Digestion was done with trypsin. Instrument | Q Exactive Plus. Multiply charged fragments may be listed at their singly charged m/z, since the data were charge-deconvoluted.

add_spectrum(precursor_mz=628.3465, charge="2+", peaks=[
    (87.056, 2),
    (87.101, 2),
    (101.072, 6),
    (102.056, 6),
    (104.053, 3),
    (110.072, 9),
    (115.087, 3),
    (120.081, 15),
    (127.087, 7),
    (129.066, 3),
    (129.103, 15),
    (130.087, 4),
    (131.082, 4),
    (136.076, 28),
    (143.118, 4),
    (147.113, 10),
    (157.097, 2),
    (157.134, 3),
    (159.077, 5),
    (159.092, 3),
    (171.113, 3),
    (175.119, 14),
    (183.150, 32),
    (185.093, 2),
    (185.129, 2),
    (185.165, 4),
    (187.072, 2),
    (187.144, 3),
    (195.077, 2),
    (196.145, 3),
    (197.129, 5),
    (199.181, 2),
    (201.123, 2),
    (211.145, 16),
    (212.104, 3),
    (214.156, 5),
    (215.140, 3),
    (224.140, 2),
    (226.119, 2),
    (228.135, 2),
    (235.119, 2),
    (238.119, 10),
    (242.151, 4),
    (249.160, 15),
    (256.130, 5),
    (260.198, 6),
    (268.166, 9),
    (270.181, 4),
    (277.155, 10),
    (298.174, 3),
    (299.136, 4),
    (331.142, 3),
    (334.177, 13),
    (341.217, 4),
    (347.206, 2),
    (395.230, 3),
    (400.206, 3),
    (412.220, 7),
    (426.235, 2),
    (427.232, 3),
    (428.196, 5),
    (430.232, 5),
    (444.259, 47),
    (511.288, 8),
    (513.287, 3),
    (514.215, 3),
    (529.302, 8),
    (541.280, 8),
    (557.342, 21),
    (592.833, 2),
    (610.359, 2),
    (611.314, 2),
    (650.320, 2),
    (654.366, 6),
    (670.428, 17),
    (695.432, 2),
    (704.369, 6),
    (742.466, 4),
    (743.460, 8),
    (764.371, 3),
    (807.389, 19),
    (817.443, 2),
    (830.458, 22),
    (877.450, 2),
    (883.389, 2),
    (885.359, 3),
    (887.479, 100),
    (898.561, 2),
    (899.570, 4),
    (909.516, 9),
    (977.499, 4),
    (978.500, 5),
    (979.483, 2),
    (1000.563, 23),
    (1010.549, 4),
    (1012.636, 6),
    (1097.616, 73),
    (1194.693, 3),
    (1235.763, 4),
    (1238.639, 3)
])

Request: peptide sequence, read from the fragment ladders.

The neutral mass of the precursor (m/z 628.3465, 2+) is 1254.678 Da.

y ladder from the C-terminus, baseline water + proton = 19.018:
y1 175.119: +156.101 = R
y3 347.206: +172.087 = a gap, perhaps A + T
y4 444.259: +97.053 = P
y5 557.342: +113.083 = L/I
y6 670.428: +113.086 = L/I
y7 830.458: +160.030 = C(+57.02)
y8 887.479: +57.021 = G
y9 1000.563: +113.084 = L/I
y10 1097.616: +97.053 = P
Remaining mass between the last y ion and MH+: 158.07 = a gap, perhaps A + S, or G + T

b-ion ladder, read starting at the N-terminus, from a single proton (1.007):
b2 159.077: +158.070 = a gap, perhaps A + S, or G + T
b3 256.130: +97.053 = P
b5 426.235: +170.105 = a gap, perhaps A + V, or G + L/I

These singly charged ions give only part of the sequence: {158.070}PLGC[+57.0215]LLP{172.087}R. Leu and Ile weigh the same, so both are written L.

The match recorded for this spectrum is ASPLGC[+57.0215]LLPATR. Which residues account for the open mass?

158.070 Da is AS, whose residues add up to 158.069.
172.087 Da is AT, whose residues add up to 172.085.
Peptide mass: 1254.675 Da (calculated).

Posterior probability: 99%
Annotated peaks: 175.12 y1 +R | 347.21 y3 +AT | 444.26 y4 +P | 557.34 y5 +L | 670.43 y6 +L | 830.46 y7 +C[+57.0215] | 887.48 y8 +G | 1000.56 y9 +L | 1097.62 y10 +P | 592.83 y11++ +S | 159.08 b2 +AS | 256.13 b3 +P | 426.24 b5 +LG | 427.23 y4-NH3 | 238.12 b3-H2O | 131.08 a2 | 228.14 a3 | 143.12 int LG-CO | 157.10 int SP-CO | 171.11 int LG | 183.15 int PL-CO | 185.09 int SP | 211.15 int PL | 268.17 int PLG | 331.14 int LGC[+57.0215] | 428.20 int PLGC[+57.0215] | 541.28 int PLGC[+57.0215]L | 654.37 int PLGC[+57.0215]LL